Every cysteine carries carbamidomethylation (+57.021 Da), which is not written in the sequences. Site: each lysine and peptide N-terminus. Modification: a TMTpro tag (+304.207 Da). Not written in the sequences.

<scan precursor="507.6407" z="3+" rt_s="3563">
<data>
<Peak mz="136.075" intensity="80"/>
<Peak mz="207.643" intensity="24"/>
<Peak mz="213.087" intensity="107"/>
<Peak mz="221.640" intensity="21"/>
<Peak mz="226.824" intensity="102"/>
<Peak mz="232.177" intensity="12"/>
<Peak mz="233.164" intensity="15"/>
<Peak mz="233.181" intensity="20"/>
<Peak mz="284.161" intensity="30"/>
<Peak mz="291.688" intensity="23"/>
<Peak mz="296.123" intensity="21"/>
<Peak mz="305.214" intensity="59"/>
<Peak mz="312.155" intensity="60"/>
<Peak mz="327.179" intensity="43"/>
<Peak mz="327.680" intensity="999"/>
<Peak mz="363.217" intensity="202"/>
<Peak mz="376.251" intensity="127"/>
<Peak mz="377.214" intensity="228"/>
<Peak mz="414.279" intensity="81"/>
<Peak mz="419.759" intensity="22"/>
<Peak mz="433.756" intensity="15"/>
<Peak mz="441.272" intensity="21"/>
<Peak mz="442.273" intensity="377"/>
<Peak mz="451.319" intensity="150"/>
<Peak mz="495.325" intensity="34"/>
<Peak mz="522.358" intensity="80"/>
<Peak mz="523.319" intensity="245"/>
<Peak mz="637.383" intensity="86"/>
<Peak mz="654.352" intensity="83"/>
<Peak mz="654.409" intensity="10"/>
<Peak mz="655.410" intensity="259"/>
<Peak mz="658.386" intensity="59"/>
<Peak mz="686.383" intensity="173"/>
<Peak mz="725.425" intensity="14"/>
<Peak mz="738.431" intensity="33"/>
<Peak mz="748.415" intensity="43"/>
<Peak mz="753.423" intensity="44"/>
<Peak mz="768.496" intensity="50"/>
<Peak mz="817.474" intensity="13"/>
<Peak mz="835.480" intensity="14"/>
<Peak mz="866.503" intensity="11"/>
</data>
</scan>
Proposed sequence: HPDVIFGK (fairly confident, 95%)
Monoisotopic mass: 1519.9008 Da
Intensity explained: 63%
Backbone bonds with an ion: 5 of 7
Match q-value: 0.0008
Protein match: Thioredoxin (trx, Q6MRB6)
Residues: 47-54
Species: Bdellovibrio bacteriovorus
Observed mass: 1519.900 Da
Residues the ladder does not order: P2-D3, F6-G7
What each peak is:
213.087,PD internal
221.640,b1(2+)
305.214,cleaved tag
312.155,PDV internal
327.680,b3(2+)
377.214,b4(2+)
414.279,a1
433.756,b5(2+)
442.273,b1
451.319,y1
654.352,b3
655.410,y3
725.425,a4
753.423,b4
768.496,y4
866.503,b5
Likely interfering peptide: AFYPTDAK/3 at m/z 507.63, with y2 522.358, b2 523.319, y3 637.383, b3 686.383, y4 738.431, y5 835.480

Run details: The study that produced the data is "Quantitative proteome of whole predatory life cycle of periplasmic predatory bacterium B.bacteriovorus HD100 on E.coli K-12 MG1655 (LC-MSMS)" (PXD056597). Source species: Bdellovibrio bacteriovorus HD100. Recorded for this sample: strain: HD100 and K-12 MG1655; material: cell pellet; genotype: wild type; medium: Ca/HEPES buffer. Proteins were subjected to digestion with trypsin. Spectra were acquired on Orbitrap Fusion Lumos.